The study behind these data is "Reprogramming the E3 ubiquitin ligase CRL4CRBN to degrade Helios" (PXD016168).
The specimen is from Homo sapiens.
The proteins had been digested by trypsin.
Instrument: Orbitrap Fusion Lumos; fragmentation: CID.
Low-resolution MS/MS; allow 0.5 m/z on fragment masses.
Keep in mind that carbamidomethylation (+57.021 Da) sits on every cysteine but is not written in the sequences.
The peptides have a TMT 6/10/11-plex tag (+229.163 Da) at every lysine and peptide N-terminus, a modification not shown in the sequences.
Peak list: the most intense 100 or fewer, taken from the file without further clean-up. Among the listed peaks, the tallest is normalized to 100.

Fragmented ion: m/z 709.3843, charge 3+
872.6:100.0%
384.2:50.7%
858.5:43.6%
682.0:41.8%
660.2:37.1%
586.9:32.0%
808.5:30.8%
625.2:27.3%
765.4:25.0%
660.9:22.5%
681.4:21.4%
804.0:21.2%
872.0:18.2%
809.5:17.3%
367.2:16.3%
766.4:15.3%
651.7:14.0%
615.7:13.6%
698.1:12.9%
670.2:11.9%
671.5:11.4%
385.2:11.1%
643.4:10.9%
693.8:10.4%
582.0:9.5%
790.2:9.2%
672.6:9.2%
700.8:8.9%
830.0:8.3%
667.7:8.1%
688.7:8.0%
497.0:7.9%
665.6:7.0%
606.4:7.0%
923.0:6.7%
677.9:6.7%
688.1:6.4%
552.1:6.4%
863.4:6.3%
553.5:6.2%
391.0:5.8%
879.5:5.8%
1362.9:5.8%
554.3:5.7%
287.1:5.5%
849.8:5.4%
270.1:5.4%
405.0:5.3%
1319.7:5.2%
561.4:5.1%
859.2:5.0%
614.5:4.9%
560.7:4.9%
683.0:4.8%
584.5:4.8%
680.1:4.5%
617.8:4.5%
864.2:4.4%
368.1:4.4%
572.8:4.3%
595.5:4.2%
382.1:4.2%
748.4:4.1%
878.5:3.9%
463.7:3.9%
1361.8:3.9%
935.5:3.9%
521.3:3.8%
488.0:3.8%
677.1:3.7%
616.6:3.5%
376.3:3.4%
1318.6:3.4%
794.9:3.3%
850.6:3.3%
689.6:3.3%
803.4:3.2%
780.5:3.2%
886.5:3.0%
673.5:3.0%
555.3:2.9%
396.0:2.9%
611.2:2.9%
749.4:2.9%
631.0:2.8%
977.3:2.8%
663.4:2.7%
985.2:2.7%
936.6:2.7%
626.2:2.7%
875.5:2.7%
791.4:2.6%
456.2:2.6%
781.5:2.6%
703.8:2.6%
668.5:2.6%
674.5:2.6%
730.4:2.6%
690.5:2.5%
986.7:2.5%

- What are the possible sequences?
  ILQSHPSQQLPFHPPGN - confident

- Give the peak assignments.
  y3: 287.1
y4: 384.2
y5: 521.3
y7: 765.4
y8: 878.5
y12: 1318.6
y12++: 660.2
b3: 584.5
b4: 671.5
b5: 808.5
b9++: 625.2
b10: 1361.8
b10++: 681.4
b13++: 872.0
b13+++: 582.0
y4-NH3: 367.2
a4: 643.4
y4-NH3 M+1: 368.1
y4 M+1: 385.2
y7 M+1: 766.4
b5 M+1: 809.5